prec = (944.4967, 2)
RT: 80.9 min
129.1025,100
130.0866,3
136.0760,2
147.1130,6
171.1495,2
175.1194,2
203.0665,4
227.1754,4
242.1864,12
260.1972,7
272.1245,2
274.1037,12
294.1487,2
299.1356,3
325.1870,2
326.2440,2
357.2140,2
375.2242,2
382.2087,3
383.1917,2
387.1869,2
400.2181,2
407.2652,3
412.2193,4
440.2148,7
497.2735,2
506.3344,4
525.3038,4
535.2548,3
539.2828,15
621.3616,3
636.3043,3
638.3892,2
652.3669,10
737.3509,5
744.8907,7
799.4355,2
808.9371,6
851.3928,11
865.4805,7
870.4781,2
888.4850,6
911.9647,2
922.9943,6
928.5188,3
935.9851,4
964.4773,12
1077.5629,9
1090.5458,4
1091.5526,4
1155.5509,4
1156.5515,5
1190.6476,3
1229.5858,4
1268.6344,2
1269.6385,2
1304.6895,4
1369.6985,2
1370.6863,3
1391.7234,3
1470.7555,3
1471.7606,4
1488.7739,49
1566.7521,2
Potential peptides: {"(carb)-DLKPSNLLLNTTC(cam)DLK": "50%", "(carb)-DLKPSNLLINTTC(cam)DLK": "50%"}
The sequence fits with Ile and with Leu.
Neutral mass: 1886.979 Da
Labelled peaks for the leading candidate:
* 147.1130 = y1+
* 260.1972 = y2+
* 375.2242 = y3+
* 535.2548 = y4+
* 636.3043 = y5+
* 737.3509 = y6+
* 851.3928 = y7+
* 964.4773 = y8+
* 1077.5629 = y9+
* 539.2828 = y9++
* 1190.6476 = y10+
* 1304.6895 = y11+
* 1391.7234 = y12+
* 1488.7739 = y13+
* 744.8907 = y13++
* 808.9371 = y14++
* 865.4805 = y15++
* 272.1245 = b2+
* 400.2181 = b3+
* 497.2735 = b4+
* 129.1025 = y1-H2O+
* 130.0866 = y1-NH3+
* 242.1864 = y2-H2O+
* 357.2140 = y3-H2O+
* 1470.7555 = y13-H2O+
* 1471.7606 = y13-NH3+
* 382.2087 = b3-H2O+
* 383.1917 = b3-NH3+
* 935.9851 = prec-NH3++
* 227.1754 = internal-LL
* 299.1356 = internal-PSN
* 412.2193 = internal-PSNL
* 525.3038 = internal-PSNLL
* 638.3892 = internal-PSNLLL

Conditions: Derived from Homo sapiens. Experimental condition: material: bladder tissue; method: LC-MS/MS, Q Exactive HF. Digestion: trypsin. Precursors were fragmented using HCD.